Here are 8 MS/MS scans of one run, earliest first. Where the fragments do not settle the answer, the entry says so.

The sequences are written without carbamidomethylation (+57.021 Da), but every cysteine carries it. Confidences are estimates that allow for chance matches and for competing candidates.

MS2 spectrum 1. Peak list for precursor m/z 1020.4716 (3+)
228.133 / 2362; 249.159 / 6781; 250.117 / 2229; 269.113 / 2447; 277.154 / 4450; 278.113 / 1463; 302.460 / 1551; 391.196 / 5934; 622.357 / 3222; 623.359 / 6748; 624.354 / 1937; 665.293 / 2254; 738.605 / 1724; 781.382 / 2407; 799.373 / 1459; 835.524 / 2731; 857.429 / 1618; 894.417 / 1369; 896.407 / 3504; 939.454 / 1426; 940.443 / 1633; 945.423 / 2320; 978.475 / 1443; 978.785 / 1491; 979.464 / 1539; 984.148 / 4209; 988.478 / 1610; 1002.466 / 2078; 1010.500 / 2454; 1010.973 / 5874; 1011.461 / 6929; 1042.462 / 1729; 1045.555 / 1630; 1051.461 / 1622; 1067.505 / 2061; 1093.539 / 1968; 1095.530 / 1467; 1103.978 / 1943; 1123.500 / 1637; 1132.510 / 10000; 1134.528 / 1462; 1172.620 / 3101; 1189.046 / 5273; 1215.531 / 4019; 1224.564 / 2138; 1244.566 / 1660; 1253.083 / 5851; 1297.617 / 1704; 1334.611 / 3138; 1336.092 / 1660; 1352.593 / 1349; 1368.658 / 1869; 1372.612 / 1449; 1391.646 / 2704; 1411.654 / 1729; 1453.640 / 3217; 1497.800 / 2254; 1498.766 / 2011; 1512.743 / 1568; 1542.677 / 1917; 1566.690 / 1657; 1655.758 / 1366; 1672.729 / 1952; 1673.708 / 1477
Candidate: YLNYGAIGSVMGHEITHGFDDQGSQFSK selected as M+1
Probability: 99%
Other candidates: none close
Explained intensity: 48% | Precursor neutral mass: 3058.393 Da (M+1 peak)
Peaks accounted for: 228.13 [int. LN]; 249.16 [a2]; 250.12 [int. NY-CO]; 277.15 [b2]; 278.11 [int. NY]; 391.20 [b3]; 665.29 [b6-NH3]; 781.38 [y7]; 896.41 [y8]; 939.45 [b9]; 945.42 [y17^2]; 1051.46 [y19-H2O^2]; 1103.98 [y20^2]; 1123.50 [y21-H2O^2]; 1132.51 [y21^2]; 1189.05 [y22^2]; 1215.53 [y11]; 1224.56 [y23^2]; 1244.57 [y24-NH3^2]; 1253.08 [y24^2]; 1334.61 [y25^2]; 1352.59 [y12]; 1391.65 [y26^2]; 1453.64 [y13]; 1566.69 [y14]

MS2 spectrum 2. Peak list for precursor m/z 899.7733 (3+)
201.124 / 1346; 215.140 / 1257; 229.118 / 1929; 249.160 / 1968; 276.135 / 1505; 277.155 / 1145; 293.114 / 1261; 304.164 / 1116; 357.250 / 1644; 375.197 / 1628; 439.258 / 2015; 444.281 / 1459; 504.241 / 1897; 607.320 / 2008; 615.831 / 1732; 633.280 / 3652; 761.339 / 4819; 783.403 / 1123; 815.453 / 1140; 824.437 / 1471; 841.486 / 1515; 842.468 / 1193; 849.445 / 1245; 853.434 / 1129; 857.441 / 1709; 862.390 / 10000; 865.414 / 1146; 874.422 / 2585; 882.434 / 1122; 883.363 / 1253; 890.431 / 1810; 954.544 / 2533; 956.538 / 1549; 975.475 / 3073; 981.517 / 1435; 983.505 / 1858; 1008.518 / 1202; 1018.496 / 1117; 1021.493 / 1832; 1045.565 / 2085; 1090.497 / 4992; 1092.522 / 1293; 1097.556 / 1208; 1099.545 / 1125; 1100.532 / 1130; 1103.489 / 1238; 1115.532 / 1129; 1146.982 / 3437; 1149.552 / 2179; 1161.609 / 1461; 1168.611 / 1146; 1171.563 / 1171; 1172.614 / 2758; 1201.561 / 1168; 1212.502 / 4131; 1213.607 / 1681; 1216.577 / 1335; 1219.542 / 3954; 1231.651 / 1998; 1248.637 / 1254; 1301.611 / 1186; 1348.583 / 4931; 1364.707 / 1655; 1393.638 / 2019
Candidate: QFGVKPILDYSVEEDITQEEAER selected as M+2
Probability: 95%
Other candidates: none close
Explained intensity: 38% | Precursor neutral mass: 2696.298 Da (M+2 peak)
Peaks accounted for: 276.14 [b2]; 304.16 [y2]; 375.20 [y3]; 504.24 [y4]; 615.83 [b11-H2O^2]; 633.28 [y5]; 761.34 [y6]; 862.39 [y7]; 975.48 [y8]; 1090.50 [y9]; 1161.61 [b10]; 1219.54 [y10]; 1231.65 [b11-NH3]; 1248.64 [b11]; 1348.58 [y11]

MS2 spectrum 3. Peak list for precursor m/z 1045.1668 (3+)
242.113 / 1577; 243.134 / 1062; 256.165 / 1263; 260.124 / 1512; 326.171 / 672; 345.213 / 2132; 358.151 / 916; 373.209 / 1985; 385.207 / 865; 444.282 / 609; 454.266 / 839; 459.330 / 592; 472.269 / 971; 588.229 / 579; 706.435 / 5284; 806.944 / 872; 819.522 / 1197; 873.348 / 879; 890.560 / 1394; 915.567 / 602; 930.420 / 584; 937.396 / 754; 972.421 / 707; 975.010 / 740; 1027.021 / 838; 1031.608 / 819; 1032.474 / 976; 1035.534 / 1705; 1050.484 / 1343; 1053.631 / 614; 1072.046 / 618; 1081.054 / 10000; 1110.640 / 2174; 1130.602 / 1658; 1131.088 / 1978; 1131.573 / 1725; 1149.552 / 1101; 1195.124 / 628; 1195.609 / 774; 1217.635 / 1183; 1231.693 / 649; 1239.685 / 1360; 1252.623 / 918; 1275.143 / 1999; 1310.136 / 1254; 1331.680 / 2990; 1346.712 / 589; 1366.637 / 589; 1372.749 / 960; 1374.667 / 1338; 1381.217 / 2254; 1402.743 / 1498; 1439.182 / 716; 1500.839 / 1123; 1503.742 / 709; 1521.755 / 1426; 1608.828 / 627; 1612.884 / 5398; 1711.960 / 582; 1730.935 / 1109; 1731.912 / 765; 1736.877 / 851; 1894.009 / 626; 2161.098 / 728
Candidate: AALEEDDEVPDLVENFDEASKEEVALKK selected as M+1
Probability: 90%
Other candidates: none close
Explained intensity: 30% | From protein: Transcription factor BTF3 (100114193, A0A7M7GC88) | Precursor neutral mass: 3132.479 Da (M+1 peak)
Peaks accounted for: 256.17 [b3]; 326.17 [int. EVP]; 385.21 [b4]; 459.33 [y4]; 873.35 [b8]; 972.42 [b9]; 975.01 [y17^2]; 1031.61 [y9]; 1072.05 [y19-H2O^2]; 1081.05 [y19^2]; 1130.60 [y20^2]; 1195.12 [y21^2]; 1231.69 [y11]; 1252.62 [y22^2]; 1310.14 [y23^2]; 1346.71 [y12]; 1374.67 [y24^2]; 1439.18 [y25^2]; 1736.88 [y15]; 2161.10 [y19]

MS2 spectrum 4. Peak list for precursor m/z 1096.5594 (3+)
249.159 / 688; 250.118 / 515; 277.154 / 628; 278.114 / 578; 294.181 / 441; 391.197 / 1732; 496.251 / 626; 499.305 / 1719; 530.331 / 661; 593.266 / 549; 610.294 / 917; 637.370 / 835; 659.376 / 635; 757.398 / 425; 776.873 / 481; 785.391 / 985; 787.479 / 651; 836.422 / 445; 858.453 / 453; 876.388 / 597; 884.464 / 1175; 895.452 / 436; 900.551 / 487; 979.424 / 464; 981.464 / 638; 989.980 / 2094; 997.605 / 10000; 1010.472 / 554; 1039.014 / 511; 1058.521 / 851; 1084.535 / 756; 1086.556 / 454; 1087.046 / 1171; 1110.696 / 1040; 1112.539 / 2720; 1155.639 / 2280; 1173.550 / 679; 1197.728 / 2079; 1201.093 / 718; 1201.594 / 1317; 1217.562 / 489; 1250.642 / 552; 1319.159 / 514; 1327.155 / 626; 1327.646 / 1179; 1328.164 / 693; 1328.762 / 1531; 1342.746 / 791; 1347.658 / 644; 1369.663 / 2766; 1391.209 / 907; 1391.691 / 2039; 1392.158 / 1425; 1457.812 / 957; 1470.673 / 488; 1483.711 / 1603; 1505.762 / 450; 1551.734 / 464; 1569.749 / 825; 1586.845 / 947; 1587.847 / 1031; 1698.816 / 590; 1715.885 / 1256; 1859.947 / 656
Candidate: LYNISGHVNNPCTVEEEMSIPLKELIER selected as M+3
Probability: 99%
Other candidates: none close
Explained intensity: 64% | From protein: NADH dehydrogenase [ubiquinone] flavoprotein 1, mitochondrial (100122492, A0A7M6UM57) | Precursor neutral mass: 3286.656 Da (M+3 peak)
Peaks accounted for: 249.16 [a2]; 250.12 [int. YN-CO]; 277.15 [b2]; 278.11 [int. YN]; 391.20 [b3]; 499.31 [y8^2]; 530.33 [y4]; 659.38 [y5]; 757.40 [a7]; 776.87 [b14-NH3^2]; 785.39 [b7]; 787.48 [y6]; 858.45 [y14^2]; 884.46 [b8]; 900.55 [y7]; 981.46 [b9-NH3]; 997.61 [y8]; 1087.05 [y18^2]; 1110.70 [y9]; 1112.54 [b10]; 1197.73 [y10]; 1201.09 [y20^2]; 1201.59 [y20^2+i]; 1250.64 [y21^2]; 1319.16 [y22^2]; 1328.76 [y11]; 1347.66 [y23^2]; 1369.66 [b24-NH3^2]; 1457.81 [y12]; 1470.67 [b13]; 1551.73 [b14-H2O]; 1569.75 [b14]; 1586.85 [y13]; 1587.85 [y13+i]; 1698.82 [b15]; 1715.89 [y14]

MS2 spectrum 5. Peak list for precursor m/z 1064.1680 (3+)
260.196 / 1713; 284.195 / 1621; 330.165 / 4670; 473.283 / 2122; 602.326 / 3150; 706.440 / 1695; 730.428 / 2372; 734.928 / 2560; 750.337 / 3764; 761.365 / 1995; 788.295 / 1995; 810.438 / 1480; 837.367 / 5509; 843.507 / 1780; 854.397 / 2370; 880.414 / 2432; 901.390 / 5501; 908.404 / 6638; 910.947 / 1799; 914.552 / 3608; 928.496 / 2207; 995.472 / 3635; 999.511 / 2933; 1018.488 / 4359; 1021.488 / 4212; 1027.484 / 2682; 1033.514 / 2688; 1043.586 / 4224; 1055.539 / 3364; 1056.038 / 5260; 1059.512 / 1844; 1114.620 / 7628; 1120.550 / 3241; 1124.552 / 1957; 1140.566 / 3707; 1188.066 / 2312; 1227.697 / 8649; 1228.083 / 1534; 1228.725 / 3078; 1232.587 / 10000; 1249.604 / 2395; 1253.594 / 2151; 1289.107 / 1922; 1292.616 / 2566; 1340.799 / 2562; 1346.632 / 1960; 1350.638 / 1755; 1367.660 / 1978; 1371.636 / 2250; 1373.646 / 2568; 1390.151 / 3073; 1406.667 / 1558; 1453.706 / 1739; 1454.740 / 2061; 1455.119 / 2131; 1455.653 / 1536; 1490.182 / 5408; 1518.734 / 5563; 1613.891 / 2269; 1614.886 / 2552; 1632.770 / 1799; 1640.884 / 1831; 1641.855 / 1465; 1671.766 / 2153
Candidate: LQGHESEVFICAWNPATDLLASGSGDSTAR selected as M+1
Probability: 85%
Other candidates: something unlisted (confidence 15%)
Explained intensity: 27% | From protein: F-box-like/WD repeat-containing protein TBL1XR1 (100113703, A0A7M7GEI2) | Precursor neutral mass: 3189.482 Da (M+1 peak)
Peaks accounted for: 330.17 [int. TDL]; 750.34 [y8]; 837.37 [y9]; 880.41 [b8]; 908.40 [y10]; 1021.49 [y11]; 1027.48 [b9]; 1140.57 [b10]; 1249.60 [y13]; 1292.62 [b24^2]; 1350.64 [y14]; 1371.64 [b12]; 1518.73 [y16]; 1632.77 [y17]; 1671.77 [b14]

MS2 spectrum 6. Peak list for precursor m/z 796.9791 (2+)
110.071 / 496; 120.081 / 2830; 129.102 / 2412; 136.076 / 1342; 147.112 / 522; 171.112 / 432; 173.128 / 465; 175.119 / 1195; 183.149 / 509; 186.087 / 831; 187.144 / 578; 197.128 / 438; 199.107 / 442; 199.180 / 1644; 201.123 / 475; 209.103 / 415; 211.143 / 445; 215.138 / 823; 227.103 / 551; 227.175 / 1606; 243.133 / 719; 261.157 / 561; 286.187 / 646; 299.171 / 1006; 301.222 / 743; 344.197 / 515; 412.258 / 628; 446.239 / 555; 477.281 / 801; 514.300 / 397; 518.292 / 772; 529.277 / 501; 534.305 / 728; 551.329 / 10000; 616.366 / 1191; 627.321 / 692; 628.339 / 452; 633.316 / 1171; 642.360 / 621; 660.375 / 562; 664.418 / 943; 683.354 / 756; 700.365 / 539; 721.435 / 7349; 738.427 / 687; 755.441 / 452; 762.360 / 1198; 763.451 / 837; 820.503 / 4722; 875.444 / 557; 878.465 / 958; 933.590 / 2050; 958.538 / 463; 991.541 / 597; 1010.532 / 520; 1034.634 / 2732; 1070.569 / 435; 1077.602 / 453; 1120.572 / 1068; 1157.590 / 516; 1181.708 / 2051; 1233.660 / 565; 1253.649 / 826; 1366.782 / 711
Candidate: LLGQFTLVGIPPAPR(+14.02)
Probability: 65%
Other candidates: something unlisted (confidence 35%)
Precursor neutral mass: 1591.944 Da
Peaks accounted for: 120.08 [imm(F)]; 171.11 [int. LG]; 183.15 [int. IP-CO]; 186.09 [int. GQ]; 187.14 [int. TL-CO]; 197.13 [int. TL-H2O]; 199.18 [a2]; 211.14 [int. IP]; 215.14 [int. TL]; 227.18 [b2]; 286.19 [y2]; 299.17 [int. LGQ]; 412.26 [b4]; 446.24 [int. LGQF]; 534.31 [y5-NH3]; 551.33 [y5]; 642.36 [b6-H2O]; 660.38 [b6]; 664.42 [y6]; 721.44 [y7]; 755.44 [b7-H2O]; 820.50 [y8]; 933.59 [y9]; 1034.63 [y10]; 1181.71 [y11]; 1366.78 [y13]

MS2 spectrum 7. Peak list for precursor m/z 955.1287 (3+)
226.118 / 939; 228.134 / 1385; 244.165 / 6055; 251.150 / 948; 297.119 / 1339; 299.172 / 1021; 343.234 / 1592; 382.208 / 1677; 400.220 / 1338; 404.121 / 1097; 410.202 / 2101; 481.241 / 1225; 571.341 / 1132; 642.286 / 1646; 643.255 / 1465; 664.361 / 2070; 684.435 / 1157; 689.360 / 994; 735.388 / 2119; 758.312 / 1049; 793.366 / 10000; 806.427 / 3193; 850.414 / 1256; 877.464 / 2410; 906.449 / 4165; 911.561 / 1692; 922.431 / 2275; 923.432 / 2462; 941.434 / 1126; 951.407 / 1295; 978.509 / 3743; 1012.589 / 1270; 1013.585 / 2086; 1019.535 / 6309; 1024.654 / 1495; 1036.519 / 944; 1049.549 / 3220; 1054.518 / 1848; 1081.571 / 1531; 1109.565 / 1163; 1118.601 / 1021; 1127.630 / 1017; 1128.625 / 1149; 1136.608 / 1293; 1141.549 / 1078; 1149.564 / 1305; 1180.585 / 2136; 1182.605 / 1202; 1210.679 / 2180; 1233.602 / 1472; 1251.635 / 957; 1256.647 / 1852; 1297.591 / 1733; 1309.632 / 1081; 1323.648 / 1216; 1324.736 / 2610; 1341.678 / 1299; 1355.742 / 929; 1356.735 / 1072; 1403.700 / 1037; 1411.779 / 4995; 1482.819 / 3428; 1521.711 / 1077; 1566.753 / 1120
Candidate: HIFEDPTTLSSICENVIIPNMEFR selected as M+1
Probability: 90%
Other candidates: none close
Explained intensity: 31% | From protein: Exportin-2 (100123062, A0A7M7G7W3) | Precursor neutral mass: 2862.364 Da (M+1 peak)
Peaks accounted for: 226.12 [y3^2]; 251.15 [b2]; 404.12 [int. CEN]; 642.29 [b5]; 793.37 [y6]; 906.45 [y7]; 922.43 [b16^2]; 923.43 [b8-H2O]; 941.43 [b8]; 1019.54 [y8]; 1054.52 [b9]; 1118.60 [y9]; 1141.55 [b10]; 1323.65 [b12-H2O]; 1341.68 [b12]; 1521.71 [y12]

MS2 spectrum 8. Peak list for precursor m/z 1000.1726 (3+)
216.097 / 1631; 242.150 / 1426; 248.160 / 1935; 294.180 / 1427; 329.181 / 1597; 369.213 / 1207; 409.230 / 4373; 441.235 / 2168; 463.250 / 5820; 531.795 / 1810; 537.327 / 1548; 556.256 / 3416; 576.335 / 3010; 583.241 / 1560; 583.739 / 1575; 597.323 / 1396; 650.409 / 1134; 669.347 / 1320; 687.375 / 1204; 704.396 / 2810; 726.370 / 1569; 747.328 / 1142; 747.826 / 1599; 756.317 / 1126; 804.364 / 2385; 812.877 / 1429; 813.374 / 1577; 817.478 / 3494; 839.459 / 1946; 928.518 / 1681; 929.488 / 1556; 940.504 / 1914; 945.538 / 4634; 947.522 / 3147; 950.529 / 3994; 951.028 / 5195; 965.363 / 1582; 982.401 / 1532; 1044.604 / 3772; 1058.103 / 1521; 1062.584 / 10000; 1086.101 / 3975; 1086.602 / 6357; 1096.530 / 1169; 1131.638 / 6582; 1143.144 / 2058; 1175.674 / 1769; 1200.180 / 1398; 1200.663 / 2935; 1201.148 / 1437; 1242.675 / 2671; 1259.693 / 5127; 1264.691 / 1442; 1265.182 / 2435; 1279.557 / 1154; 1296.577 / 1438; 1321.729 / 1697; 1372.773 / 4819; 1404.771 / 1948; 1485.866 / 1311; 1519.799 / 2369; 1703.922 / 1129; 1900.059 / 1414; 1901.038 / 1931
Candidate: QHSCNQNLNSLSQ(+0.98)LLQSVQLQISQTK selected as M+1
Probability: 35%
Other candidates: QHSCNQNLN(+0.98)SLSQLLQSVQLQISQTK selected as M+1 (confidence 25%); QHSCNQNLNSLSQLLQSVQLQISQTK selected as M+2 (confidence 10%); QHSCN(+0.98)QNLNSLSQLLQSVQLQISQTK selected as M+1 (confidence 10%); something unlisted (confidence 20%)
Precursor neutral mass: 2997.496 Da (M+1 peak)
Peaks accounted for, assuming the first: 248.16 [y2]; 329.18 [int. LQS]; 463.25 [y4]; 576.34 [y5]; 583.24 [b10-H2O^2]; 583.74 [b10-NH3^2]; 687.38 [y6-NH3]; 704.40 [y6]; 747.83 [b13-H2O^2]; 804.36 [b14-H2O^2]; 813.37 [b14^2]; 817.48 [y7]; 928.52 [y8-NH3]; 945.54 [y8]; 1044.60 [y9]; 1131.64 [y10]; 1242.68 [y11-NH3]; 1259.69 [y11]; 1279.56 [b11-NH3]; 1296.58 [b11]; 1372.77 [y12]; 1485.87 [y13]

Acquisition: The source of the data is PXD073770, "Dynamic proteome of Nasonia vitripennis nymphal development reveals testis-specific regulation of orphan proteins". Species sampled: Nasonia vitripennis. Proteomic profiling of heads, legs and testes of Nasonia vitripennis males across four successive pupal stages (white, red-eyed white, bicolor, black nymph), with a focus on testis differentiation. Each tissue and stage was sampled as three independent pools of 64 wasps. Protein cleavage by trypsin. The spectra were recorded on Q Exactive HF.